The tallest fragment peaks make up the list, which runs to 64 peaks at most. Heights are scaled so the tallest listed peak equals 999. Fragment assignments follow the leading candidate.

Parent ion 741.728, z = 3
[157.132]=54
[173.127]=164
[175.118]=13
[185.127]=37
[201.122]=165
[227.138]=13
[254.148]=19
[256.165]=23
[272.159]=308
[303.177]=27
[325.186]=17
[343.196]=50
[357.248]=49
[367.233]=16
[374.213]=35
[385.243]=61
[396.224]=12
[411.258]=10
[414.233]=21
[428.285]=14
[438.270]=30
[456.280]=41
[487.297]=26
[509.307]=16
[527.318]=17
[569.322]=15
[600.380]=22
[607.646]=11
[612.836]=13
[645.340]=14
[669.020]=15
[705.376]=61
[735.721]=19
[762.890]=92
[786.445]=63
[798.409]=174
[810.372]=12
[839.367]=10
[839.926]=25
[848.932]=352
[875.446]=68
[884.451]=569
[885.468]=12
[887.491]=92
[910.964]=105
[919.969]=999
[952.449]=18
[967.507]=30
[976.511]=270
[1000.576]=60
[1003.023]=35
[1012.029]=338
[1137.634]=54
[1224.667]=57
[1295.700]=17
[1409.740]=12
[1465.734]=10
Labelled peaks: 157.132: LA-CO internal, 173.127: a2, 175.118: y1, 185.127: LA internal, 201.122: b2, 254.148: b3-H2O, 256.165: AIA internal, 272.159: b3, 303.177: y3, 357.248: a4, 367.233: b4-H2O, 374.213: y4, 385.243: b4, 428.285: a5, 438.270: b5-H2O, 456.280: b5, 487.297: y5, 509.307: b6-H2O, 527.318: b6, 569.322: y11^2+, 600.380: y6, 612.836: y12^2+, 705.376: y14^2+, 735.721: precursor-H2O^3+, 762.890: y15^2+, 786.445: y8, 798.409: y16^2+, 839.926: y17-H2O^2+, 848.932: y17^2+, 875.446: y18-H2O^2+, 884.451: y18^2+, 887.491: y9, 910.964: y19-H2O^2+, 919.969: y19^2+, 967.507: y20-H2O^2+, 976.511: y20^2+, 1000.576: y10, 1003.023: y21-H2O^2+, 1012.029: y21^2+, 1137.634: y11, 1224.667: y12, 1295.700: y13, 1409.740: y14
Candidate: SLAIAATADNASHLTGELIAGAR [99%]
Mods: none; Elemental formula: C94H159N29O33; Bonds covered: 19 of 22; Observed mass: 2222.162 Da; Cleavage: one end was not made by the enzyme; Order not shown by the fragments: S1-L2, G16-E17, G21-A22

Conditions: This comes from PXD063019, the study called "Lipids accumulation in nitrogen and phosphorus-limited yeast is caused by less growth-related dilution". Organisms in this study: Yarrowia lipolytica and Rhodotorula toruloides. Conditions of this sample: strain: IFO0880; material: cells; method: label-free data-dependent acquisition, Orbitrap Fusion Lumos. Proteins were proteolysed with trypsin. Acquired with HCD fragmentation.